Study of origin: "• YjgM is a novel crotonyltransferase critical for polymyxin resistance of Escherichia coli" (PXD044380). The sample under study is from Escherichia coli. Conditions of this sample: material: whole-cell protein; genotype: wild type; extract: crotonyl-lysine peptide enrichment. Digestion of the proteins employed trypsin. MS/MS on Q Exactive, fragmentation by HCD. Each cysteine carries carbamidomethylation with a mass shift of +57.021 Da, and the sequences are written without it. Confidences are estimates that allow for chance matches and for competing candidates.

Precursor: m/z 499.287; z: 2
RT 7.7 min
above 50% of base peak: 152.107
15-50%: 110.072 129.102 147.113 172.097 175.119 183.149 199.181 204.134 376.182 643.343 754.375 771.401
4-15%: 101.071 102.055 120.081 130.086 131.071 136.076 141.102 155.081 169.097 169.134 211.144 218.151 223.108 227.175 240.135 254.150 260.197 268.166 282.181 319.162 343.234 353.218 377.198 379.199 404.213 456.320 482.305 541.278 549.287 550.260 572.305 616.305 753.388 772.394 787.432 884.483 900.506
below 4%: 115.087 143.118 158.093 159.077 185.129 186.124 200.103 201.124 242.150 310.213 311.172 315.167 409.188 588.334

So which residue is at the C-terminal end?
Lysine (K).

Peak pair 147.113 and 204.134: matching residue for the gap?
Gap 57.021: glycine (G), residue mass 57.021.

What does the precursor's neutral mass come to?
996.559 Da, i.e. (m/z − 1.00728) × 2.

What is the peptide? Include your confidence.
LLQAK[+68.0262]GDGK 90%

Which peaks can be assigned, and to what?
101.07 (imm(Q)), 129.10 (y1-H2O), 130.09 (y1-NH3), 147.11 (y1), 186.12 (y2-H2O), 199.18 (a2), 204.13 (y2), 227.18 (b2), 319.16 (y3), 376.18 (y4), 377.20 (y7-H2O++), 572.31 (y5), 643.34 (y6), 753.39 (y7-H2O), 754.38 (y7-NH3), 771.40 (y7), 884.48 (y8)

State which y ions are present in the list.
y1, y2, y3, y4, y5, y6, y7 and y8.

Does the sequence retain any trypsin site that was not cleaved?
Zero.

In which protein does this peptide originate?
Aldose 1-epimerase (galM, P0A9C3), residues 249 to 257.